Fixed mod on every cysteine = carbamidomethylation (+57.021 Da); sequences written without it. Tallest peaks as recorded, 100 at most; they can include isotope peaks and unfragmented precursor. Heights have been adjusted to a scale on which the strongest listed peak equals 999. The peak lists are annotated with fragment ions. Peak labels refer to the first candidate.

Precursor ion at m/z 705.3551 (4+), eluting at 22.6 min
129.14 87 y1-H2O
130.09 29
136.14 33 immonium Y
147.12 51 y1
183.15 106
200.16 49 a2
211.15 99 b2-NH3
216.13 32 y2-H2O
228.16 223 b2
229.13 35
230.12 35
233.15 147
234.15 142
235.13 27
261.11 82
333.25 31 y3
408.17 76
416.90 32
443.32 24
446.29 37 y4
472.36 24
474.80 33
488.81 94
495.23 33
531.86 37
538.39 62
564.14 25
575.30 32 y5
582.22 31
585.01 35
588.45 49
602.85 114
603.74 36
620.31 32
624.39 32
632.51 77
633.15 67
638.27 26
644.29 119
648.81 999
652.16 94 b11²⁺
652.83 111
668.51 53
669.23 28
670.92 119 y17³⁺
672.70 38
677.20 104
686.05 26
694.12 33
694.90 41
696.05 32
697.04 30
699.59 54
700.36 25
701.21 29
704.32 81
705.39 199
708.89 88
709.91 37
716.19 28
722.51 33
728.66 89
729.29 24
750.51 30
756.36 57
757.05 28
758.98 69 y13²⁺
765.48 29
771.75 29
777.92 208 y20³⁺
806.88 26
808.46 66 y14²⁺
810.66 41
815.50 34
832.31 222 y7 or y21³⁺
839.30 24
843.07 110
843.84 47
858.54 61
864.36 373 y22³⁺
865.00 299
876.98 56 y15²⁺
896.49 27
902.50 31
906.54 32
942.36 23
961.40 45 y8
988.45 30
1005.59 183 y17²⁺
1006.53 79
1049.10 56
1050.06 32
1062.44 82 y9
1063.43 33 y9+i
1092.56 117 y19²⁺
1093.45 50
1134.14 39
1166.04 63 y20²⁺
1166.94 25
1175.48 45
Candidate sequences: {"INPYM[Oxidation]SSPCHVEVILTEKEELVSK": 0.99}
PTMs: oxidation on M5 | Elemental formula: C123H200N30O41S2 | Theoretical neutral mass: 2817.3929 Da | Precursor mass error: -0.6 ppm | Explained intensity: 32% | Cleavages seen: 13 of 23 | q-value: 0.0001 | Protein's organism: Drosophila melanogaster

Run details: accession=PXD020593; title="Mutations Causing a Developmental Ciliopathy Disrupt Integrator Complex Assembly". Organisms in this study: Drosophila melanogaster and Homo sapiens. Sample conditions: strain: S2. Peptides were generated by digestion with trypsin. What were the spectra measured on? Orbitrap Fusion. MS2 resolution: low (0.5 m/z tolerance).